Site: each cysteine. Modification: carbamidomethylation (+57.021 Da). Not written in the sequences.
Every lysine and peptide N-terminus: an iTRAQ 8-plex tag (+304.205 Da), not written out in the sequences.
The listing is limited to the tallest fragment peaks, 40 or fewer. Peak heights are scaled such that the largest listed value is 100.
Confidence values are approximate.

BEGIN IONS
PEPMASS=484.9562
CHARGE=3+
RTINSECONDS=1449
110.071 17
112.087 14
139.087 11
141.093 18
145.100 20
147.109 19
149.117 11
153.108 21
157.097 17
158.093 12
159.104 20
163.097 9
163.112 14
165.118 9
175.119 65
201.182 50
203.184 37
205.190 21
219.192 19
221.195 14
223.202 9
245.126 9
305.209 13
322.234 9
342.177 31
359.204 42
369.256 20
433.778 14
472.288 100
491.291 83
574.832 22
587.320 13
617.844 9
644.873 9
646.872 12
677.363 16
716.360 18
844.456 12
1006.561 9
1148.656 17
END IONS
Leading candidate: KEDIPSR (99%)
Chemical formula: C49[13C]14H109N17[15N]2O19 | Error: -6.2 ppm | Intensity explained: 48% | Bond coverage: 5 of 6 | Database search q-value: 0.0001 | Precursor neutral mass: 1451.847 Da
Assigned peaks:
- 175.12: y1
- 359.20: y3
- 472.29: y4
- 587.32: y5
- 716.36: y6
- 369.26: b1++
- 433.78: b2++
- 491.29: b3++
- 158.09: y1-NH3
- 245.13: y2-NH3
- 342.18: y3-NH3
- 112.09: imm. R-NH3

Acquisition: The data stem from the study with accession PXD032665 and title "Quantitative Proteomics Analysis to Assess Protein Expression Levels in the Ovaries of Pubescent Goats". The biological material was derived from Capra hircus. Recorded for this sample: strain: Anhui white goat; material: ovary; itraq mix: prepubertal and pubertal ovaries. The sample was digested using trypsin. These spectra were measured on Q Exactive HF.